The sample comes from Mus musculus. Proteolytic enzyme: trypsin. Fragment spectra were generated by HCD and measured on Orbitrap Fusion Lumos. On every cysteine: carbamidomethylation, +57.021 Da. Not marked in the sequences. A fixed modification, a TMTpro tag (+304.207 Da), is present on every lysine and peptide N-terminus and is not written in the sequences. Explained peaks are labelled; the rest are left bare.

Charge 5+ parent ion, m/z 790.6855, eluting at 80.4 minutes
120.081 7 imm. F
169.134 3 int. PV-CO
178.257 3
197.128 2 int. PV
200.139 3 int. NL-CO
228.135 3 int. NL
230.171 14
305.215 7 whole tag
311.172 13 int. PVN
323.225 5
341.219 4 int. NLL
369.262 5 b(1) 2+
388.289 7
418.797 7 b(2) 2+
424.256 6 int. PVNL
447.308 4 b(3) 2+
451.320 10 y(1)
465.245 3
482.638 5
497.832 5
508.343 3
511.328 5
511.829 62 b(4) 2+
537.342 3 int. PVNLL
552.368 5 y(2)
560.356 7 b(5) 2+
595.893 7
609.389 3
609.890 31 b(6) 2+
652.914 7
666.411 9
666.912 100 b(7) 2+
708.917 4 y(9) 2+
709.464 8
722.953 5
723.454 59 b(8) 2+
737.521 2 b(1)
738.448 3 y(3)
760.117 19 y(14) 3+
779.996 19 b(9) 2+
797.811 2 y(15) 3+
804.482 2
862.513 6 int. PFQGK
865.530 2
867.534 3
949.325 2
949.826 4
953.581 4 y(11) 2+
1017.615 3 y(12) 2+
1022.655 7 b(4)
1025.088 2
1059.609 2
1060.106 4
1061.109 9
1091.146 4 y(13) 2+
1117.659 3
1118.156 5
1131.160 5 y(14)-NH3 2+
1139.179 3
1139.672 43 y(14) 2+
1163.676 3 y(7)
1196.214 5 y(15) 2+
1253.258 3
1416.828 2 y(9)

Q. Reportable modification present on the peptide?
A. None.

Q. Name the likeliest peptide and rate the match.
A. KVGEPVNLLIPFQGKPRPQVTWTK
Estimated confidence: firm, 99%
Not ruled out: none

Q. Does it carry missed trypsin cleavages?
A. 1; cleavage was missed after K1.

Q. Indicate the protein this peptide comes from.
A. Myosin-binding protein C, cardiac-type (Mybpc3, O70468), residues 982 to 1005.